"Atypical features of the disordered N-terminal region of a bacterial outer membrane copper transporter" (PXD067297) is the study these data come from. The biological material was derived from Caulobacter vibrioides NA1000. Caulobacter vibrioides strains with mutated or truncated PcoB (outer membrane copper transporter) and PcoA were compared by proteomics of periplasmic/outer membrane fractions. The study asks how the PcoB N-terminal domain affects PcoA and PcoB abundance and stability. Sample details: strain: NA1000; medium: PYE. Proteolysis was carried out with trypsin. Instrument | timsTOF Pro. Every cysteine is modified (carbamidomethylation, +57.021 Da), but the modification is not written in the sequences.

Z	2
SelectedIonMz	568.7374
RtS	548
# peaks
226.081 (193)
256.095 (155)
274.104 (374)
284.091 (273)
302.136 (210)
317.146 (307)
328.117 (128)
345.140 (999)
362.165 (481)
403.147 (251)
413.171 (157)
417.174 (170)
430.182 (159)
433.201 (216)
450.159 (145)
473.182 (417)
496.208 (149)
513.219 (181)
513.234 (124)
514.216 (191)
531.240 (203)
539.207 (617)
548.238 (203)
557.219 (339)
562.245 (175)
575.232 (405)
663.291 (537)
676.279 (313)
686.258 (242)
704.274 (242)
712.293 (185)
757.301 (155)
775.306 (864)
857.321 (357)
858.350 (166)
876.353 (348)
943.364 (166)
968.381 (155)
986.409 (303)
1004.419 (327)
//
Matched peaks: b3-H2O (256.10) | b3 (274.10) | internal-AET (302.14) | a4 (317.15) | b4 (345.14) | y3 (362.17) | internal-SDAE (403.15) | y4 (433.20) | b6-H2O (557.22) | y5 (562.25) | b6 (575.23) | y6 (663.29) | a7 (676.28) | b7-H2O (686.26) | b7 (704.27) | b8-H2O (757.30) | b8 (775.31) | b9-H2O (858.35) | b9 (876.35) | b10-H2O (986.41) | b10 (1004.42)
Proposed peptide: ASDAETEATQN - secure, 99%
PTMs: none
Theoretical neutral mass: 1135.4629 Da
Share of listed intensity explained: 64%
Backbone bonds with an ion: 8 of 10
Peptide ends: one end was not made by the enzyme